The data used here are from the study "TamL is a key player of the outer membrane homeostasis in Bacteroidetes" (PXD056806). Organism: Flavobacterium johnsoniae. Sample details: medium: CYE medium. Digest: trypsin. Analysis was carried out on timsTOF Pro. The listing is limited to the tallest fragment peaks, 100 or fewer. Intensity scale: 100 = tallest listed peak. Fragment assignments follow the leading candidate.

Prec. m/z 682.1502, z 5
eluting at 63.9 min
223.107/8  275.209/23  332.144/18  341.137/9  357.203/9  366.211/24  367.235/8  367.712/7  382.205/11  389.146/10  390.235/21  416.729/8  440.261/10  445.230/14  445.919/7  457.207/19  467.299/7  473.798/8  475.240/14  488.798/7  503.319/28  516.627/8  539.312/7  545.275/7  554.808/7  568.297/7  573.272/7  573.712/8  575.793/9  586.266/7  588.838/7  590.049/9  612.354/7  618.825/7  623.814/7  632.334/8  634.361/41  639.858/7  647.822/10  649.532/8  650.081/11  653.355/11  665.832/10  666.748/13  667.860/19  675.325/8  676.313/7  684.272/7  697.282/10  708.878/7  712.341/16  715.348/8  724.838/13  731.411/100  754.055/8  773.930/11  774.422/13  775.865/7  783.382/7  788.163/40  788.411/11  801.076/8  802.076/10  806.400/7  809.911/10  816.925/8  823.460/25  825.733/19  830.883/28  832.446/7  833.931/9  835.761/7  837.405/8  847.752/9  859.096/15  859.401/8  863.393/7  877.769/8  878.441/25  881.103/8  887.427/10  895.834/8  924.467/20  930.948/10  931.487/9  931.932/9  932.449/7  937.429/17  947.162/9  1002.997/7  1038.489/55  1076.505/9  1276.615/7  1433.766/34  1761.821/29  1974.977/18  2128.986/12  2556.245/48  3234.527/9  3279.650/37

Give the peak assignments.
275.209: y2 +KK | 390.235: y3 +D | 503.319: y4 +I | 634.361: y5 +M | 731.411: y6 +P | 366.211: y6²⁺ | 832.446: y7 +T | 416.729: y7²⁺ | 830.883: y14²⁺ | 1761.821: y15 +T | 930.948: y16²⁺ +V | 389.146: b4 | 573.272: b6 +IA | 924.467: b9 +HTI | 632.334: b12²⁺ +KPN | 1433.766: b14 +VA | 773.930: b15²⁺ +I | 823.460: b16²⁺ +V | 931.487: b18²⁺ +TD | 859.096: b24³⁺ | 357.203: y6-H2O²⁺ | 623.814: b12-NH3²⁺ | 708.878: b14-NH3²⁺ | 545.275: a6

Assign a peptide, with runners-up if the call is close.
GAEMIAHTIKPNVAIVTDVC(cam)HDTTTPMIDKK, secure, 99%